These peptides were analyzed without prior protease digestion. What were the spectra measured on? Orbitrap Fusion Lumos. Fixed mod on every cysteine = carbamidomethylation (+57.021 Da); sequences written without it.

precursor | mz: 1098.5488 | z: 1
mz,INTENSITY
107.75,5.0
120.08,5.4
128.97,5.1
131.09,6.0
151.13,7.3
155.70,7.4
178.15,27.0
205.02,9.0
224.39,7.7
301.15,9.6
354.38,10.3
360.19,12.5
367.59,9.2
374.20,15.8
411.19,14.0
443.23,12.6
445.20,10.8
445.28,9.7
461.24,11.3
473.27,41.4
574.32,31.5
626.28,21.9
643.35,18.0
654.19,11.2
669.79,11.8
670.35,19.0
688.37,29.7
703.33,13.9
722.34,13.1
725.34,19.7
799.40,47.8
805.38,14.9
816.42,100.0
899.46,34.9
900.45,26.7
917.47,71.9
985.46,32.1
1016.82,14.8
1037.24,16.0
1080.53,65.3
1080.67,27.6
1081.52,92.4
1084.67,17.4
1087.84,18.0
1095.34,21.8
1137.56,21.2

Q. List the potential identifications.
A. LPYVTNQTY
Reliability: high
Alternatives: none in contention

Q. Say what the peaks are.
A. 360.19: internal PYV; 374.20: b3; 411.19: y3; 443.23: internal VTNQ; 445.20: internal TNQT; 445.28: a4; 461.24: internal PYVT; 473.27: b4; 574.32: b5; 626.28: y5; 670.35: b6-H2O; 688.37: b6; 725.34: y6; 799.40: b7-NH3; 816.42: b7; 899.46: b8-H2O; 900.45: b8-NH3; 917.47: b8; 985.46: y8; 1080.53: precursor-H2O; 1081.52: precursor-NH3

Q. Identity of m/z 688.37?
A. m/z 688.37 = b6; the first 6 residues (LPYVTN), charge 1+.